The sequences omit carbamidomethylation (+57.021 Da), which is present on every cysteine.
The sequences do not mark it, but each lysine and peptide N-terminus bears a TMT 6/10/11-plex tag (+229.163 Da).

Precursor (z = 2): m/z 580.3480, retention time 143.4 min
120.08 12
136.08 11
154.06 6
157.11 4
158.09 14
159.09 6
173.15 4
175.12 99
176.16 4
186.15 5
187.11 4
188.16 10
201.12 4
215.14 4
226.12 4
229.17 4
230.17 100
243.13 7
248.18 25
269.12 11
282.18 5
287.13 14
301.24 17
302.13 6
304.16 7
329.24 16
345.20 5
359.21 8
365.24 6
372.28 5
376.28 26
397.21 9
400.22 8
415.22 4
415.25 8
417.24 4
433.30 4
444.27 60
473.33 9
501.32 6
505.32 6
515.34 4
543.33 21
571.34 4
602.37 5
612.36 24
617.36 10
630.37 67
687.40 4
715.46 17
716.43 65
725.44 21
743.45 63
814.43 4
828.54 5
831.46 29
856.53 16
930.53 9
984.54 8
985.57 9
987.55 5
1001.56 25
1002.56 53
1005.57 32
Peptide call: VDVSLIER
Estimated probability: 99%
Molecular formula: C48[13C]4H91N12[15N]O16; Matched intensity: 69%; Bonds covered: 7 of 7; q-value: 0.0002; Observed mass: 1158.681 Da; Order not fixed by the main ion series: none
Explained peaks:
* 230.17 = intact tag
* 175.12 = y1
* 630.37 = b4
* 716.43 = y6
* 743.45 = b5
* 444.27 = b2
* 831.46 = y7
* 612.36 = b4-18
* 725.44 = b5-18
* 543.33 = b3
* 301.24 = a1
* 715.46 = a5
* 856.53 = b6
* 329.24 = b1
* 158.09 = y1-17
* 287.13 = y2-17
* 617.36 = y5
* 985.57 = b7
* 400.22 = y3-17
* 304.16 = y2
* 243.13 = int IE
* 302.13 = int DVS
* 602.37 = a4
* 828.54 = a6
* 187.11 = int VS
* 417.24 = y3
* 571.34 = parent-18(2+)
* 814.43 = y7-17
* 201.12 = int SL
* 157.11 = y1-18
* 215.14 = int IE-28
* 415.22 = int DVSL
* 515.34 = a3

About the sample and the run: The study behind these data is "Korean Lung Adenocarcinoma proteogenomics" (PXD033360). The sample under study is from Homo sapiens. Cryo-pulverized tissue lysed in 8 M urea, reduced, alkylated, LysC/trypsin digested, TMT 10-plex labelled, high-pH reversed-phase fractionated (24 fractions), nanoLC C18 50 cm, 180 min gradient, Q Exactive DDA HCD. Experimental condition: material: lung tissue; clinical group: never-smoker lung adenocarcinoma without EGFR or ALK alteration; extract: tryptic peptides, high-pH reversed-phase fraction, global proteome; fraction: 13. The sample was digested using trypsin. Instrument: Q Exactive, HCD.